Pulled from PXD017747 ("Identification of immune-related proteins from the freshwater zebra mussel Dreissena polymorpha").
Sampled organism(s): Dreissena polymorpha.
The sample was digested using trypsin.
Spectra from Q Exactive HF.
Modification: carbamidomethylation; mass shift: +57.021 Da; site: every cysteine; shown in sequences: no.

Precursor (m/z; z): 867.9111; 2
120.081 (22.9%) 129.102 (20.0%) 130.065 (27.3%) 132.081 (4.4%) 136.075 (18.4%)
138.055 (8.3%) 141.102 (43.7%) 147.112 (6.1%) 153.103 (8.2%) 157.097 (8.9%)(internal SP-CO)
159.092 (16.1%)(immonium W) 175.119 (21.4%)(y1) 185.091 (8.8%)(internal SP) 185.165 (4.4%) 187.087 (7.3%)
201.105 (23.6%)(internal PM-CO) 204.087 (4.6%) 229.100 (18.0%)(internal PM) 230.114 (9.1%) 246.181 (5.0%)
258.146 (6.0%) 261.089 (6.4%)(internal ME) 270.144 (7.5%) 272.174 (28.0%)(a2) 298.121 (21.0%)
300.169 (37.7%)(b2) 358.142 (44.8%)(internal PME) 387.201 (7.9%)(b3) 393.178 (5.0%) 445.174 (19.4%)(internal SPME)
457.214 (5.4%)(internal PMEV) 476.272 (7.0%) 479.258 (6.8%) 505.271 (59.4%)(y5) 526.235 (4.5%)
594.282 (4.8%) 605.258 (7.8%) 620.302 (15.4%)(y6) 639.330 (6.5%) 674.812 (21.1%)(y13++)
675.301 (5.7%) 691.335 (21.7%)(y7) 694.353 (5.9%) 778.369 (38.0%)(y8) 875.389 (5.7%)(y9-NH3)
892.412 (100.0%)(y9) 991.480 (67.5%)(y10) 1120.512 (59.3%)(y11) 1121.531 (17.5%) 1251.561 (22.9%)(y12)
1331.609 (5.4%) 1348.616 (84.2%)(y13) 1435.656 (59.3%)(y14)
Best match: LWSPMEVNSADAATSR - firm, 99%
Molecular formula: C73H115N21O26S
Explained intensity: 73%
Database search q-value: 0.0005
Protein match: Beta-hexosaminidase (DPMN_048373, A0A9D4DDB0)
Residues: 503-518
Organism: Dreissena polymorpha